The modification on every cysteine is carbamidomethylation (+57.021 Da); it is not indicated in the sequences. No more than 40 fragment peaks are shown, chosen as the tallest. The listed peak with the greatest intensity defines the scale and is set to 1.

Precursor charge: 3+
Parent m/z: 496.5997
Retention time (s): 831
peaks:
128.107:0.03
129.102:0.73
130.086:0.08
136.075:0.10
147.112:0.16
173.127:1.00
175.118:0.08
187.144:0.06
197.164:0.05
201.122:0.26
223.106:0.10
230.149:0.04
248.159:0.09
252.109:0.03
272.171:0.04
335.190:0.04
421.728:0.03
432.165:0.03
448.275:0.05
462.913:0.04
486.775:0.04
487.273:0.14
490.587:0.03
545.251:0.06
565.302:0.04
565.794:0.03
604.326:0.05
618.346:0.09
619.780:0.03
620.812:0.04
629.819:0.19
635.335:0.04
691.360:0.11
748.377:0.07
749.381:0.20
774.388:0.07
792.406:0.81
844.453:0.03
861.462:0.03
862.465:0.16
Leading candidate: NHKVEYVDDIKK (90%)
PTMs: none | Explained intensity: 26% | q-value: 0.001 | From protein: Tubulin--tyrosine ligase-like protein 12 (ttll-12, Q09512) | Location: 344-355 | Organism: Caenorhabditis elegans | Measured neutral mass: 1486.777 Da
Explained peaks: y1 at 147.112; y5 at 618.346; b2 at 252.109; y1-H2O at 129.102; y1-NH3 at 130.086; y7-H2O at 862.465; parent-H2O 3+ at 490.587; immonium Y at 136.075

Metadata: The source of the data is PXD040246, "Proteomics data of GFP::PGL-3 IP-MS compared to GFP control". Species: Caenorhabditis elegans. Immunoprecipitation-mass spectrometry was used to identify protein components of PGL granules in heat-stressed Caenorhabditis elegans embryos. GFP::PGL-3 was pulled down with GFP-Trap beads from extracts of embryos grown at 26 °C and compared with a GFP-only control pull-down. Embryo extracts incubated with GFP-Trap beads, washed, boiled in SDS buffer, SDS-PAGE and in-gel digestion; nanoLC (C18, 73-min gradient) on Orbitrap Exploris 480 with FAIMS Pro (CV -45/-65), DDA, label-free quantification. The protease used was trypsin. The mass spectrometer used was Orbitrap Exploris 480, with HCD as the fragmentation method.